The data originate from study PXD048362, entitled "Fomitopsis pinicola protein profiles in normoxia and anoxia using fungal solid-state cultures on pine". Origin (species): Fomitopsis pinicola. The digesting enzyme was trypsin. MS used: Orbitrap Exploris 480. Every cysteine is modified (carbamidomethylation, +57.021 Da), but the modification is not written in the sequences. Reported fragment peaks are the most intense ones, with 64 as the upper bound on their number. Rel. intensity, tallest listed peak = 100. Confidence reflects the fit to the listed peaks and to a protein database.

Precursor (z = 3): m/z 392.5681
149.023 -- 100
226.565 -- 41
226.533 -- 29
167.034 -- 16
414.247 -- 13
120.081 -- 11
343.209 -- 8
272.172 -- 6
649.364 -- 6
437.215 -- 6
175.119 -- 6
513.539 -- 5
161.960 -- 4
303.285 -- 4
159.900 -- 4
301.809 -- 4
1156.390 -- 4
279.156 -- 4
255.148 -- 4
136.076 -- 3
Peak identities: 175.119: y1, 272.172: y2, 343.209: y3, 414.247: y4, 649.364: b6, 255.148: y2-NH3
Rank 1: VLHLADIAAPR (confident)
Mods: none | Monoisotopic mass: 1174.6822 Da | Mass error: +0.2 ppm | Matched intensity: 15% | Neutral mass: 1174.682 Da